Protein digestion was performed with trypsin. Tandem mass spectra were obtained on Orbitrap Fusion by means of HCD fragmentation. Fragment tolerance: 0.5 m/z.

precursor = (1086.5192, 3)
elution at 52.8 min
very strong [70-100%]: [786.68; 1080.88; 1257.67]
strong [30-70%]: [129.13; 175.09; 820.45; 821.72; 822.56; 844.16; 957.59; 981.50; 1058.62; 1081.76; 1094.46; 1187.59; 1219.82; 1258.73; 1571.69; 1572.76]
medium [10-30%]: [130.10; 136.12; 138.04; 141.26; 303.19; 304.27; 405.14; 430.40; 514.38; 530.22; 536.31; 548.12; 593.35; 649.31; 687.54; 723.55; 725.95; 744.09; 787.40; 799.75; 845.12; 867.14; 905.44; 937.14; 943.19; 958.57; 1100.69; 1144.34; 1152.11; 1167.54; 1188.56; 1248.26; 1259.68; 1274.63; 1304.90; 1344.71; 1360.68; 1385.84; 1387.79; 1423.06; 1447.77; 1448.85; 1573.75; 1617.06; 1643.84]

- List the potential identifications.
  YRQQFEELYKTEAPTWETHGNLMTER (very strong)

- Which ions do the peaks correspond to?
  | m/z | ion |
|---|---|
| 1080.88 | prec-H2O+++ |
| 786.68 | y13++ |
| 1257.67 | b9 |
| 820.45 | y7 |
| 1094.46 | b8 |
| 844.16 | b13++ |
| 1058.62 | y9 |
| 1258.73 | b9 isotope |
| 957.59 | y8 |
| 1572.76 | y13 isotope |
| 1571.69 | y13 |
| 981.50 | b7 |
| 1219.82 | b19++ |
| 175.09 | y1 |
| 1187.59 | y10 |
| 821.72 | y14++ |
| 1188.56 | y10 isotope |
| 943.19 | b15++ |
| 405.14 | y3 |
| 723.55 | b5 |
| 136.12 | Imm-Y |
| 958.57 | y8 isotope |
| 303.19 | b2-NH3 |
| 937.14 | y16++ |
| 1385.84 | b10 |
| 1100.69 | b17++ |
| 744.09 | b11++ |
| 1248.26 | b20++ |
| 649.31 | y5 |
| 687.54 | y11++ |
| 430.40 | b3-H2O |
| 536.31 | y4 |

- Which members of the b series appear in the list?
  b5, b7, b8, b9, b10, b11, b13, b15, b17, b19 and b20.

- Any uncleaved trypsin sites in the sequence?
  Yes; the enzyme missed 2, after R2 and K10.